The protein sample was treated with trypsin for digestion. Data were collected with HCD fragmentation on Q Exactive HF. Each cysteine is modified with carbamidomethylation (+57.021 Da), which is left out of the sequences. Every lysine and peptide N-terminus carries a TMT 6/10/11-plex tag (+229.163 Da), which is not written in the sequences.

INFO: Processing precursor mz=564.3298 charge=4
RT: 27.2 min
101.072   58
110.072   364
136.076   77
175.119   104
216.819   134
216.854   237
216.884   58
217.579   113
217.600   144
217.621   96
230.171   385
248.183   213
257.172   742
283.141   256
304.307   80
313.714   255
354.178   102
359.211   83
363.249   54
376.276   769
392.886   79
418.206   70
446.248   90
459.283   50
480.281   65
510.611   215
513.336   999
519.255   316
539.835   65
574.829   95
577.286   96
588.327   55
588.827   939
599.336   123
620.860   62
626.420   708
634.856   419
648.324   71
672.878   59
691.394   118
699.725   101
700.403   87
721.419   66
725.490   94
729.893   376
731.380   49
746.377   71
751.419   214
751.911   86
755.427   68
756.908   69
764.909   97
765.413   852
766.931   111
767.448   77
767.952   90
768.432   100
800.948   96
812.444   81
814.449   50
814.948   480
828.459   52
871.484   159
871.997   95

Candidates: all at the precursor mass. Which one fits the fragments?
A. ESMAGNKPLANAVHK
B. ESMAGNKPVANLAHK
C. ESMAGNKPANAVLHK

ESMAGNKPANAVLHK, option C. Matched b and y ions by option: 10 for A, 10 for B and 18 for C.

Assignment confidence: 0.99
What each peak is:
y2	513.336
b7 2+	588.827
b11 2+	765.413
y1	376.276
y2 2+	257.172
y3	626.420
b12 2+	814.948
intact tag	230.171
b10 2+	729.893
H immonium	110.072
internal PAN	283.141
y3 2+	313.714
b13 2+	871.484
internal PANA	354.178
b3	577.286
y4	725.490
b2	446.248
b1	359.211
b4	648.324
y8 2+	539.835
b9 2+	672.878
y4 2+	363.249